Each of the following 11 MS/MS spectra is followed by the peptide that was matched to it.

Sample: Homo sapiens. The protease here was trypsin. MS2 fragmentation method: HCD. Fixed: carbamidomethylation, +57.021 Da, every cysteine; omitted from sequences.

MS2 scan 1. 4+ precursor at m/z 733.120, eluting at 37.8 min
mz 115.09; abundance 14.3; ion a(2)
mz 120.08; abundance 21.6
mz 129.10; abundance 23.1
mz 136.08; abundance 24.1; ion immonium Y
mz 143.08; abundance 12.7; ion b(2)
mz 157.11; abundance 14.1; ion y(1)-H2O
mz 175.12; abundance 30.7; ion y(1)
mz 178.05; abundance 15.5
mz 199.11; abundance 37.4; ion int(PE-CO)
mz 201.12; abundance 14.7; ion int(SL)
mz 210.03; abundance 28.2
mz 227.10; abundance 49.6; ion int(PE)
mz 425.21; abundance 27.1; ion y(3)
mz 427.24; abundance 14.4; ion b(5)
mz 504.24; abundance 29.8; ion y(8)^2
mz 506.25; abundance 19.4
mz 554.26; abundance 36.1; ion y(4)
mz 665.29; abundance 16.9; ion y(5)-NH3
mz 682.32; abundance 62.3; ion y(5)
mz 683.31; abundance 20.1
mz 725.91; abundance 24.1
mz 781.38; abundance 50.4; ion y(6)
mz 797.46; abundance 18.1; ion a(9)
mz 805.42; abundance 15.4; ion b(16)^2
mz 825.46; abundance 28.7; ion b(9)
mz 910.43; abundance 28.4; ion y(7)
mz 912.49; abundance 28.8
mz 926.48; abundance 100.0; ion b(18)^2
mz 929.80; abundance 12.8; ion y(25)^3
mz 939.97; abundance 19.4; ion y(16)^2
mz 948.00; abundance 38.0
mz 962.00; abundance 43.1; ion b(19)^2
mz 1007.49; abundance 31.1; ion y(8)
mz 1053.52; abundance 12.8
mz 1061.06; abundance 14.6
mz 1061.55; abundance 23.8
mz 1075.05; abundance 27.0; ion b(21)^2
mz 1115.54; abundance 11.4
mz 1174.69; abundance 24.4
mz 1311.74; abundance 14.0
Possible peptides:
  AAGARPLTSPESLSRDLEAPEVQESYR 0.99
Bonds covered: 13 of 26
From protein: Large proline-rich protein BAG6 (BAG6, P46379)
Measured neutral mass: 2928.451 Da

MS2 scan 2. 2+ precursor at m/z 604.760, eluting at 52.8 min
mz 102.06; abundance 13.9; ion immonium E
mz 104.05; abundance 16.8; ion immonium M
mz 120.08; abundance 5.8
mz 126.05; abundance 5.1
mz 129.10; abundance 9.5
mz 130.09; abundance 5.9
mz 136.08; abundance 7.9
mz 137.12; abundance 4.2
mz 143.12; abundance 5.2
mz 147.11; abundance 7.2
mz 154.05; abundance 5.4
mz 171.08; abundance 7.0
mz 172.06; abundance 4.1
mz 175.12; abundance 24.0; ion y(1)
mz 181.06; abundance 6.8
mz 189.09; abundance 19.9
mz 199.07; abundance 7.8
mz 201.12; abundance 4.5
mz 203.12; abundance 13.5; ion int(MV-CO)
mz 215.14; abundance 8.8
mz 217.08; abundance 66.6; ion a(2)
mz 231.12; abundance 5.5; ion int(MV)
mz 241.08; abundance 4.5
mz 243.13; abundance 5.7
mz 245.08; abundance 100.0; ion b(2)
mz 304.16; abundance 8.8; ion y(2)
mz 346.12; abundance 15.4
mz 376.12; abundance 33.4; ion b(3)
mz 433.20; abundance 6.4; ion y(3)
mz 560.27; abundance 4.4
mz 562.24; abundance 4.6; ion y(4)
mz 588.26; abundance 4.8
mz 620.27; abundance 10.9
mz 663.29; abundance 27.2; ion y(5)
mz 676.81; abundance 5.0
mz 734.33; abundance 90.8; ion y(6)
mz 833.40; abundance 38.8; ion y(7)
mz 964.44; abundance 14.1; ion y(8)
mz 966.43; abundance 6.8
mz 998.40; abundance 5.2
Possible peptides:
  DEMVATEQ[Deamidated]ER 0.99
Bonds covered: 8 of 9
From protein: Sarcoplasmic/endoplasmic reticulum calcium ATPase 2 (ATP2A2, P16615)
Measured neutral mass: 1207.505 Da

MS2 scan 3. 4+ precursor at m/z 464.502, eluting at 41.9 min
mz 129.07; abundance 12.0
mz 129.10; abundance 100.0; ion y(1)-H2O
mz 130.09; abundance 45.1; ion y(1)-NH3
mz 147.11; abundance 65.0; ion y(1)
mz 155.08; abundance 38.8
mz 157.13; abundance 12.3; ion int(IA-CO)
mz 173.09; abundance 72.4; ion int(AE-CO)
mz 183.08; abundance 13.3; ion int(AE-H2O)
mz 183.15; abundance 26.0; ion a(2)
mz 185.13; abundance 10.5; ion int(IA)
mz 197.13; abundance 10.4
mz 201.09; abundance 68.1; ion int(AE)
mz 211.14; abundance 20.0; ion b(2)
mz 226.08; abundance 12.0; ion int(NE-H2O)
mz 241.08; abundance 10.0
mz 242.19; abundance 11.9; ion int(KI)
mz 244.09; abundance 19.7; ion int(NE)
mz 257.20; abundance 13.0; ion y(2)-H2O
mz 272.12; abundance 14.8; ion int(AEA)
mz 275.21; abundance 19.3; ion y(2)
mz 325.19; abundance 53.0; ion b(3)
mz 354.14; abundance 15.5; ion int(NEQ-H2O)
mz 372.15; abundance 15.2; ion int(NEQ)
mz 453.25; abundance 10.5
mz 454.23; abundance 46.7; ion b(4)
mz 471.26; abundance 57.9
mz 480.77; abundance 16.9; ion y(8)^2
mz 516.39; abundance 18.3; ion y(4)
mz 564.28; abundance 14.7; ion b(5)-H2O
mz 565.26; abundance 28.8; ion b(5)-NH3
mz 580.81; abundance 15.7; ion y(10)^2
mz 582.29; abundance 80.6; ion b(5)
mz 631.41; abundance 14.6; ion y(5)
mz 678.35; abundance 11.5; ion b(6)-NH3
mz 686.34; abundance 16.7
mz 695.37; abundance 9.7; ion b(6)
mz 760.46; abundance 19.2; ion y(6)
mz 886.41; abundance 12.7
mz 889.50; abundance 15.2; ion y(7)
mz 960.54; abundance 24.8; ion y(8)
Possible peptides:
  PLNEQIAEAEEDKIKK 0.99
Bonds covered: 12 of 15
From protein: Secretogranin-3 (SCG3, Q8WXD2)
Measured neutral mass: 1853.979 Da

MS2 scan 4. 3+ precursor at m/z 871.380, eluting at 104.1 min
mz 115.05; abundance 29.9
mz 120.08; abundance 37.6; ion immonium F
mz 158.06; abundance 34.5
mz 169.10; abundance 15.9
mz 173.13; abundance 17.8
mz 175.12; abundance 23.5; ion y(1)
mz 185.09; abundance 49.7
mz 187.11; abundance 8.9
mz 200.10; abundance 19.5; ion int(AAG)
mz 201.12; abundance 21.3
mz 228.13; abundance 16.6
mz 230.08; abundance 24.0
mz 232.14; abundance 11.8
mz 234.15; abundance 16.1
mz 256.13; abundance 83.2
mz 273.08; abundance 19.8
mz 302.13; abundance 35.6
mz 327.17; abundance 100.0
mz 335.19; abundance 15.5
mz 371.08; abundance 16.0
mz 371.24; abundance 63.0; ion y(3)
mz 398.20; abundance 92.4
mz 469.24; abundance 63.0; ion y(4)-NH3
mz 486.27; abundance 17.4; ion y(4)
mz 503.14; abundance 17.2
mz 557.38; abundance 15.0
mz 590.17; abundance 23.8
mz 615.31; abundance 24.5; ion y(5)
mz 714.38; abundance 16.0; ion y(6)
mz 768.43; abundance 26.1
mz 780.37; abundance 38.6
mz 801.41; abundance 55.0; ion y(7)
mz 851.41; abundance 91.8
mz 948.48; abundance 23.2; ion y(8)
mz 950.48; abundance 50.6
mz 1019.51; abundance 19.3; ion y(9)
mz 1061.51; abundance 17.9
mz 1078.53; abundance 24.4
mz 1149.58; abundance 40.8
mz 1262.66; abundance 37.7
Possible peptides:
  M[Oxidation]AAAAAAAGDSDSWDADAFSVEDPVR 0.90
Bonds covered: 8 of 25
From protein: Eukaryotic translation initiation factor 3 subunit J (EIF3J, O75822)
Measured neutral mass: 2611.118 Da

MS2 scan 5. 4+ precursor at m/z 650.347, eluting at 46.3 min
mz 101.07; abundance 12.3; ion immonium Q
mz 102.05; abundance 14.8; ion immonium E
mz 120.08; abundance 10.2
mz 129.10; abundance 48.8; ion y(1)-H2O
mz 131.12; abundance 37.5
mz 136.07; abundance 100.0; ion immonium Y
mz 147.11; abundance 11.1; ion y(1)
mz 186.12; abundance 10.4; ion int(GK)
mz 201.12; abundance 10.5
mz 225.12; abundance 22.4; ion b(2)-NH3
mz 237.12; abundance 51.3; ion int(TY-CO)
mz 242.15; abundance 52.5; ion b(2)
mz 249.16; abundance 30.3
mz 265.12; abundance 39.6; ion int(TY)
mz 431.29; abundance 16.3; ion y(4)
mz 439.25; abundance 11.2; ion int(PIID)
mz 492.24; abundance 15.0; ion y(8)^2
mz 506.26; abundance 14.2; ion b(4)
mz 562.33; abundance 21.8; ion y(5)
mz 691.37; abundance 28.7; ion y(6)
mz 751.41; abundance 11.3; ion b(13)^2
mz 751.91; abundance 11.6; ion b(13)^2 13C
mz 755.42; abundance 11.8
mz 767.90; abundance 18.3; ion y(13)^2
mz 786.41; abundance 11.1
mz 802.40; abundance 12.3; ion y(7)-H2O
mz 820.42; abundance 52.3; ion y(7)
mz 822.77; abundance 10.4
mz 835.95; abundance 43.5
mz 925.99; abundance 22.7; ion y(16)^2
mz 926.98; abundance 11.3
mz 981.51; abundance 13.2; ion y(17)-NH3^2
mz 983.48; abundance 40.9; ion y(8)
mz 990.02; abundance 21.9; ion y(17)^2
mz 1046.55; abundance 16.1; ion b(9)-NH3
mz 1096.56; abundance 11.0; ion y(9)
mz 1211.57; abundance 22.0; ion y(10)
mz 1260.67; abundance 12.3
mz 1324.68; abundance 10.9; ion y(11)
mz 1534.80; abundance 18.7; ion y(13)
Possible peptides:
  IQTYLQSTKPIIDLYEEMGKVK with an M+1 precursor 0.90
Bonds covered: 14 of 21
From protein: UMP-CMP kinase (CMPK1, P30085)
Measured neutral mass: 2597.359 Da (M+1 peak)

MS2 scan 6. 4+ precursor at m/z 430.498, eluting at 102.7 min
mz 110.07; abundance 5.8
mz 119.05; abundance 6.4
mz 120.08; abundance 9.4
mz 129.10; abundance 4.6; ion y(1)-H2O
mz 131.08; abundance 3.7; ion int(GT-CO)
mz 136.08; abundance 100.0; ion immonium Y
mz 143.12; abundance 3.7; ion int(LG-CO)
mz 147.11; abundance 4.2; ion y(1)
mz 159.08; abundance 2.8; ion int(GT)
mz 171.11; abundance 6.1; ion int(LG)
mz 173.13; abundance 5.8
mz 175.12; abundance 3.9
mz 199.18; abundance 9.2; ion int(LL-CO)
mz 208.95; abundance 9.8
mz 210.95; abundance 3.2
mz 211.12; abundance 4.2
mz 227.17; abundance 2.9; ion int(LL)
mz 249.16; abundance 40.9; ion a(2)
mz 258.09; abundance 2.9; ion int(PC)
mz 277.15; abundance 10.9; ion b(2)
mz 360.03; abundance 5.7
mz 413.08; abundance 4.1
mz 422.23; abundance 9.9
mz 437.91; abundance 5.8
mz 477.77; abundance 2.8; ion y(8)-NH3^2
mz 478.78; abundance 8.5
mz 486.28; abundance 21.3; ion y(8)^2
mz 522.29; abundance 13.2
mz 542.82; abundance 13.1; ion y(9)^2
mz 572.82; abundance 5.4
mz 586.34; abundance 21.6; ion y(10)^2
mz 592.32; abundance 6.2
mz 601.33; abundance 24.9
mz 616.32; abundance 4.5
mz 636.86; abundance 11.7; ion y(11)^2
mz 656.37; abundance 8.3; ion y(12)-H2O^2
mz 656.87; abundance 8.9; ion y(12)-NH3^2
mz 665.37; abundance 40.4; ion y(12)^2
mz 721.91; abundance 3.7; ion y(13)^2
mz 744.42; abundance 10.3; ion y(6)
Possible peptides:
  YLLGTSLARPCIARK 0.99
Bonds covered: 8 of 14
From protein: Argininosuccinate synthase (ASS1, P00966)
Measured neutral mass: 1717.963 Da

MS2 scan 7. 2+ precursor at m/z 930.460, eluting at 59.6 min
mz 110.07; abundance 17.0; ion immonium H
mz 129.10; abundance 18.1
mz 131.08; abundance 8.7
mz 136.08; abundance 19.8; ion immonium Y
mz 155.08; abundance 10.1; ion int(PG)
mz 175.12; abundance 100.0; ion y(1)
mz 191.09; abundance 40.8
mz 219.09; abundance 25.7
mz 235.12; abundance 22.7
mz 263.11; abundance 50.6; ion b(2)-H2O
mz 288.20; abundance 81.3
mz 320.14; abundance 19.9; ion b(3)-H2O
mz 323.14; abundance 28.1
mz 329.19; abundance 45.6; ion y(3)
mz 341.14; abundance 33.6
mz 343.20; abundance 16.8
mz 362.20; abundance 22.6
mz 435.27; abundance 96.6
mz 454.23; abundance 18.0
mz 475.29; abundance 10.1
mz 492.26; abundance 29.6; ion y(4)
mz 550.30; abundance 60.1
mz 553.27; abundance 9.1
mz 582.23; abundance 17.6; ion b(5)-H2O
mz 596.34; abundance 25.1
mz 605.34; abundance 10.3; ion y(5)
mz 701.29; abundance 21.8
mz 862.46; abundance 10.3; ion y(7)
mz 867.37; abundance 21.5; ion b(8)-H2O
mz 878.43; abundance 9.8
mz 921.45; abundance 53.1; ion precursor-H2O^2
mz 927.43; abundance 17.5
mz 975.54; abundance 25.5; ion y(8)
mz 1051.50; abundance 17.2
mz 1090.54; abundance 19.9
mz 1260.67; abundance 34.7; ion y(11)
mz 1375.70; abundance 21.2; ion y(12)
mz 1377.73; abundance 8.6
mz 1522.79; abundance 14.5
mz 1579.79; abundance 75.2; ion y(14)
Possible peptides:
  [Acetyl]-THGFDGLDLAWLYPGR 0.99
Bonds covered: 9 of 15
From protein: Chitinase-3-like protein 1 (CHI3L1, P36222)
Measured neutral mass: 1858.905 Da

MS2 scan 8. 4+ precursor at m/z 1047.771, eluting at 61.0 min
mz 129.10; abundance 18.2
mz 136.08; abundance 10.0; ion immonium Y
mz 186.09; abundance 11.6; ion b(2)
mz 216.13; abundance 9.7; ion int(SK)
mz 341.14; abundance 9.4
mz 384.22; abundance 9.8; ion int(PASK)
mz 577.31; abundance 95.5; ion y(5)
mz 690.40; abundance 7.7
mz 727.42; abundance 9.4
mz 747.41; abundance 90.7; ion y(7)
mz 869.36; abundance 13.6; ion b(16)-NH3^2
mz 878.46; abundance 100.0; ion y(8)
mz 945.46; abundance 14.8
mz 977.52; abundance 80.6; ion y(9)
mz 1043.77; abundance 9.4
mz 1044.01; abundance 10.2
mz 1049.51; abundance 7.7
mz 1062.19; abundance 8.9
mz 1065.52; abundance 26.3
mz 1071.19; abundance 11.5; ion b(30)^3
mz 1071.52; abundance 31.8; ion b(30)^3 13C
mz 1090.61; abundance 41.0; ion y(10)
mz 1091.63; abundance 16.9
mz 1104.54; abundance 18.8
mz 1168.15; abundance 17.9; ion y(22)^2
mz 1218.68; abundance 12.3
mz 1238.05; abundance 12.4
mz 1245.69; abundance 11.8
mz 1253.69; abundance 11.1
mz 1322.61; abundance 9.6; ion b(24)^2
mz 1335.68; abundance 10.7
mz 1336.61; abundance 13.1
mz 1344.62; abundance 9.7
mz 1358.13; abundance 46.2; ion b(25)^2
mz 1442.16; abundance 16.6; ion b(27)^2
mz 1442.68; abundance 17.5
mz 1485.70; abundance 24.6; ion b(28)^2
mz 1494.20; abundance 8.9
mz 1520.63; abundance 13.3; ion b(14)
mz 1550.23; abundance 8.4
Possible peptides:
  GQEDASPDRFSNTDYAVGYMLRLGAPASKLVMGIPTFGR 0.90
Bonds covered: 12 of 38
From protein: Chitinase-3-like protein 1 (CHI3L1, P36222)
Measured neutral mass: 4187.055 Da

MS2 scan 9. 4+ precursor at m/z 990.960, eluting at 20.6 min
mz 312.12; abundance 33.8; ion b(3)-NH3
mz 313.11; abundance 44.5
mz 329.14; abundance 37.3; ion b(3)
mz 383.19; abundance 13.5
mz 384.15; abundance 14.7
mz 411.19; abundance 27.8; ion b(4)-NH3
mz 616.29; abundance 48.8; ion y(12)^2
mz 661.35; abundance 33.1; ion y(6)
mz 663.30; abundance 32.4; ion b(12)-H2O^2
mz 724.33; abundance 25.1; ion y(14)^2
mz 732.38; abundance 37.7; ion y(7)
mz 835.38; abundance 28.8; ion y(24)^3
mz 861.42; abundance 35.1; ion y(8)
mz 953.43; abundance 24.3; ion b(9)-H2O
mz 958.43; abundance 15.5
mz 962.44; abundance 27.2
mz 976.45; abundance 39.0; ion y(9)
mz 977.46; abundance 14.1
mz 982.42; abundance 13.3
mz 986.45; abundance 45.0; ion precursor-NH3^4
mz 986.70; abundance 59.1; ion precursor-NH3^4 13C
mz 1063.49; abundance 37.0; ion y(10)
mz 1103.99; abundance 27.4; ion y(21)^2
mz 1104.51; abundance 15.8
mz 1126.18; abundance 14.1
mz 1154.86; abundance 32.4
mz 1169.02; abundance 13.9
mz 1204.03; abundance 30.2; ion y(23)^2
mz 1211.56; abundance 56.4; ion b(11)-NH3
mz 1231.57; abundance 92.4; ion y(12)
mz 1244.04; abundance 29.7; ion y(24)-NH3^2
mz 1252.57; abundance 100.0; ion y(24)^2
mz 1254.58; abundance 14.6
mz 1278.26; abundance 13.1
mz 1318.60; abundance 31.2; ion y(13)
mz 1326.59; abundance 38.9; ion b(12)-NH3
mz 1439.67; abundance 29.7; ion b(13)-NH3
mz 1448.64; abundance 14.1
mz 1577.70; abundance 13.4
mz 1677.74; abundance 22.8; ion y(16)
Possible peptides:
  QAEVANQETKEDLPAENGETKTEESPASDEAGEKEAK with an M+1 precursor 0.85
Bonds covered: 13 of 36
From protein: Non-histone chromosomal protein HMG-14 (HMGN1, P05114)
Measured neutral mass: 3959.811 Da (M+1 peak)

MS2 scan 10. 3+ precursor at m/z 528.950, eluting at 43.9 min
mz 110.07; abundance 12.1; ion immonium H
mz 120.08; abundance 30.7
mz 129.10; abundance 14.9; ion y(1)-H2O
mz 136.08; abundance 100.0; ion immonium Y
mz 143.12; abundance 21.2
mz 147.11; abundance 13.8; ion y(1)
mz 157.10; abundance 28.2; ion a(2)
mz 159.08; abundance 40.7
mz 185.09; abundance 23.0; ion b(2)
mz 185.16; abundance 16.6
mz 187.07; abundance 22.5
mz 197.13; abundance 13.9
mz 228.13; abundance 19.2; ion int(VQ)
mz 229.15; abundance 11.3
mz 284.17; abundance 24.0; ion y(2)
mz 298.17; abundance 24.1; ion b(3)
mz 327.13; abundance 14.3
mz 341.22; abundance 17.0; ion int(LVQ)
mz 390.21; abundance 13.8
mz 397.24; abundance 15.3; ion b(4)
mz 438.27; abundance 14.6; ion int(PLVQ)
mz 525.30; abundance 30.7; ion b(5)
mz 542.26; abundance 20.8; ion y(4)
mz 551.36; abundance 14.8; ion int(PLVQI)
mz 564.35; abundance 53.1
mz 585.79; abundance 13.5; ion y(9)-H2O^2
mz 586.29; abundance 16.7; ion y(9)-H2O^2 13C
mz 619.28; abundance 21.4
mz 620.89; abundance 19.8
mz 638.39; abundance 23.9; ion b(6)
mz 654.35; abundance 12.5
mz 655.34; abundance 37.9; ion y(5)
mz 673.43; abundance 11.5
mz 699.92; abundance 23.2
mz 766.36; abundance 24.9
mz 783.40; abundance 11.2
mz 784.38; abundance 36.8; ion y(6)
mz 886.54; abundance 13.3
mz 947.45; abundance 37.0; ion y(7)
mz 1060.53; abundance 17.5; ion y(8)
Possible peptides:
  SPLVQIYEIEQ[Deamidated]HK 0.90
Bonds covered: 10 of 12
From protein: 5'-AMP-activated protein kinase subunit gamma-3 (PRKAG3, Q9UGI9)
Measured neutral mass: 1583.828 Da

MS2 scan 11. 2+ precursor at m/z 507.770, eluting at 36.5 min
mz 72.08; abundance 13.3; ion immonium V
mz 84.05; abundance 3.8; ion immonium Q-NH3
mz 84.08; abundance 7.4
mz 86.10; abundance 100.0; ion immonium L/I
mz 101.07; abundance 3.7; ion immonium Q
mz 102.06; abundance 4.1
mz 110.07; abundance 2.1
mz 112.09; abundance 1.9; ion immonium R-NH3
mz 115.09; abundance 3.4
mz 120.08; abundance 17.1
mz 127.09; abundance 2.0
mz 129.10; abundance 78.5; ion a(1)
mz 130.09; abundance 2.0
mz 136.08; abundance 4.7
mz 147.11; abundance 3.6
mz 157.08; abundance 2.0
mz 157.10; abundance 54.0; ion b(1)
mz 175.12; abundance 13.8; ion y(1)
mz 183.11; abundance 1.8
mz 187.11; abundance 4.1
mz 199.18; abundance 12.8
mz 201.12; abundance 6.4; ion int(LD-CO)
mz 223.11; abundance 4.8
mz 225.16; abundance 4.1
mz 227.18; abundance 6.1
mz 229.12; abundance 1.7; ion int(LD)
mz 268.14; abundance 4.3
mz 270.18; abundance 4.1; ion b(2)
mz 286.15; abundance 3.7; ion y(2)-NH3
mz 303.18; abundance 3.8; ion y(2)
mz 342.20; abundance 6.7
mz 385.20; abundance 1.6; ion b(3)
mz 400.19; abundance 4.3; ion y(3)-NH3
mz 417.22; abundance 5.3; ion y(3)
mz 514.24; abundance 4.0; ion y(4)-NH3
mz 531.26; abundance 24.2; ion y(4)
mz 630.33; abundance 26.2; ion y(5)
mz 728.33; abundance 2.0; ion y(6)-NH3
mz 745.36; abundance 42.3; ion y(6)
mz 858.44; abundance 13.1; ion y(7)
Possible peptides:
  [Carbamyl]-LLDVNNQR 0.99
Bonds covered: 7 of 7
From protein: Agrin (AGRN, O00468)
Measured neutral mass: 1013.525 Da